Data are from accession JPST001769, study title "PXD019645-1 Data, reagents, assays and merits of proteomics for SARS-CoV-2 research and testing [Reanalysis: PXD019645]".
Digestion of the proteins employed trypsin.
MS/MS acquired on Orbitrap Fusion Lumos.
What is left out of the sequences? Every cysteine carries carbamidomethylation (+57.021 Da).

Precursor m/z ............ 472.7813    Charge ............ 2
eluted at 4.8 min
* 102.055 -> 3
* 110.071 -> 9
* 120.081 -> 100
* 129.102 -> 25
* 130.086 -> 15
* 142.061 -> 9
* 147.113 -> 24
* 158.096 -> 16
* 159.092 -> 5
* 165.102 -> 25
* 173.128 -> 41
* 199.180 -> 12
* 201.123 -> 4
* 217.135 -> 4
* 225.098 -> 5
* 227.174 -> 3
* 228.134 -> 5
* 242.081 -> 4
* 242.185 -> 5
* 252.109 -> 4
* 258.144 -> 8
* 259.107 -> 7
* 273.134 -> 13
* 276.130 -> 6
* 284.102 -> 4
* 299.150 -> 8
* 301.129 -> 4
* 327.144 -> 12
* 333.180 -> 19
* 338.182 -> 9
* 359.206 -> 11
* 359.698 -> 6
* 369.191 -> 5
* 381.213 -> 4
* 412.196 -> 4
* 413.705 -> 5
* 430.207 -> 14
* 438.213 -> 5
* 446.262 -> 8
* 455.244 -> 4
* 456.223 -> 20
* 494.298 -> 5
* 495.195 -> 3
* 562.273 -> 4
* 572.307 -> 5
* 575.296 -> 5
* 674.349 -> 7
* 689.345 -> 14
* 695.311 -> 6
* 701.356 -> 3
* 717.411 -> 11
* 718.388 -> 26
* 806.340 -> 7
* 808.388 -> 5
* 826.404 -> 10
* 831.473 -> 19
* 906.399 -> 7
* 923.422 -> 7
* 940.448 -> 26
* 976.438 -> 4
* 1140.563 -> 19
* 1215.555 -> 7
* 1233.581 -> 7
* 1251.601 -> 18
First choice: ILSHIYAK (0.98)
Mods: none
Elemental formula: C45H73N11O11
Calculated mass: 943.5491 Da
Intensity explained: 21%
Backbone bonds with an ion: 5 of 7
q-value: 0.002
Observed mass: 943.548 Da
Order not fixed by the main ion series: S3-H4, Y6-A7
Peak annotations: {"y1": 147.113, "y3": 381.213, "y4": 494.298, "y6": 718.388, "y6²⁺": 359.698, "y7": 831.473, "b2": 227.174, "y1-H2O": 129.102, "y1-NH3": 130.086, "y2-NH3": 201.123, "y6-NH3": 701.356, "a2": 199.180, "imm H": 110.071}
Apparently also in the isolation window: FQSINHNEIGEK, charge 3, m/z 472.57; its peaks: y3 333.180, y4 446.262, y6 689.345, y7 826.404, y8 940.448, y10 1140.563